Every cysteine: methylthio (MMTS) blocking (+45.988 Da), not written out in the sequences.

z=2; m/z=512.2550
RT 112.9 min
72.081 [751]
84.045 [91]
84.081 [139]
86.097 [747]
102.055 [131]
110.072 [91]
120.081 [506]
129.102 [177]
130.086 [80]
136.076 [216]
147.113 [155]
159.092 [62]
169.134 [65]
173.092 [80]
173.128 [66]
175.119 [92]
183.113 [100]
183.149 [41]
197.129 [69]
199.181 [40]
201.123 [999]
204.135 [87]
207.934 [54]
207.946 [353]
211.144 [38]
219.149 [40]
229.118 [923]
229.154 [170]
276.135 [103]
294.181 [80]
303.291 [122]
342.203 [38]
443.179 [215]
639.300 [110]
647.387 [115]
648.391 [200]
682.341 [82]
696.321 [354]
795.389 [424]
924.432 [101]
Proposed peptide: VEVGPVCFK
Estimated probability: 99%
Modifications: only the fixed ones
Calculated monoisotopic mass: 1022.4929 Da
Error: +2.5 ppm
Intensity explained: 65%
Protein: Collagen alpha-2(I) chain (Col1a2, Q01149)
Protein's organism: Mus musculus
Neutral mass: 1022.495 Da
Residues whose order the peaks leave open: P5-V6
Peak labels: y1 +K at 147.113, y2 +F at 294.181, y3 +C at 443.179, y5 +PV at 639.300, y6 +G at 696.321, y7 +V at 795.389, y8 +E at 924.432, b2 +VE at 229.118, y1-H2O at 129.102, y1-NH3 at 130.086, a2 at 201.123, int(PV-CO) at 169.134, int(PV) at 197.129, Imm-V at 72.081, Imm-E-H2O at 84.045, Imm-K-NH3 at 84.081, Imm-E at 102.055, Imm-F at 120.081

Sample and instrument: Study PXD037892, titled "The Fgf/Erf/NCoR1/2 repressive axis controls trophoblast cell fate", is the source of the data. The biological material was derived from Mus musculus. The sample: strain: TSGFP trophoblast stem cell line; material: trophoblast stem cells; genotype: Tbl1x-3xFlag overexpression; treatment: PD0325901; dose: 3 µM; extract: anti-FLAG co-immunoprecipitation of nuclear extract, on-bead digest; method: Q Exactive HF. The sample was digested using trypsin. Acquired with HCD fragmentation.